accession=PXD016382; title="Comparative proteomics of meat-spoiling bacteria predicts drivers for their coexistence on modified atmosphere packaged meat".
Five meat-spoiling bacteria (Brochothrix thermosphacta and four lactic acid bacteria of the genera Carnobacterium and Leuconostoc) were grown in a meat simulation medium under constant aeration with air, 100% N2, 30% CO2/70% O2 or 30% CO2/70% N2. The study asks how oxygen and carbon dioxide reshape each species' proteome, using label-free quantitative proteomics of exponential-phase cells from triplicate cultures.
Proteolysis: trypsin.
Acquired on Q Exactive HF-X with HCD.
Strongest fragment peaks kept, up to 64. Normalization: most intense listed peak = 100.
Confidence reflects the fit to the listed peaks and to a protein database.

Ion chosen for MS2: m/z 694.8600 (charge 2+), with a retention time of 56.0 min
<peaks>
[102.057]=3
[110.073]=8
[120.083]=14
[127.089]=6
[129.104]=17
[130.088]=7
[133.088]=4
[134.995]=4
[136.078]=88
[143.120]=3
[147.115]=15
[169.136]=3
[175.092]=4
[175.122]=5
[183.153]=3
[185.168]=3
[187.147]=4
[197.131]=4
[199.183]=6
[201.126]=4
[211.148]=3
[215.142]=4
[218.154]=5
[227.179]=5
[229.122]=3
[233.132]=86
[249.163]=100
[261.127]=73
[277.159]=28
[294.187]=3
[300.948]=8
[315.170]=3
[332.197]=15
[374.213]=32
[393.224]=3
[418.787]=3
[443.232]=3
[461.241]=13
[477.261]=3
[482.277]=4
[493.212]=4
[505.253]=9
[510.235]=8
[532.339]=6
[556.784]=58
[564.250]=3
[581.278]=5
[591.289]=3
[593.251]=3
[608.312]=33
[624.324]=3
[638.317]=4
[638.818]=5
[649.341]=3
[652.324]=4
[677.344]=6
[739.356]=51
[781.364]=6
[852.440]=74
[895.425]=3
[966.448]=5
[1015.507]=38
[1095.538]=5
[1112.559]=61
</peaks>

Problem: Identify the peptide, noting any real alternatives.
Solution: IYPYLMFENAK - near certain, 99%

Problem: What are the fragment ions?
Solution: 102.057 -> imm. E, 120.083 -> imm. F, 129.104 -> y1-H2O, 130.088 -> y1-NH3, 136.078 -> imm. Y, 147.115 -> y1, 201.126 -> y2-NH3, 218.154 -> y2, 233.132 -> internal YP-CO, 249.163 -> a2, 261.127 -> internal YP, 277.159 -> b2, 315.170 -> y3-NH3, 332.197 -> y3, 374.213 -> b3, 443.232 -> y4-H2O, 461.241 -> y4, 505.253 -> internal PYLM, 556.784 -> y9++, 591.289 -> y5-NH3, 608.312 -> y5, 638.317 -> y10++, 638.818 -> y10++ isotope, 652.324 -> internal PYLMF, 739.356 -> y6, 852.440 -> y7, 1015.507 -> y8, 1095.538 -> y9-NH3, 1112.559 -> y9

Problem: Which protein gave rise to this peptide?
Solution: PhnB-like domain-containing protein (BTBSAS_10222, A0A2X0QXM4, Brochothrix thermosphacta), residues 5 to 15; it is shared, with other genes numbering 1.

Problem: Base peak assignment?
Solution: m/z 249.163 = a2; the first 2 residues (IY), charge 1+, minus CO.

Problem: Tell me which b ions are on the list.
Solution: b2 and b3.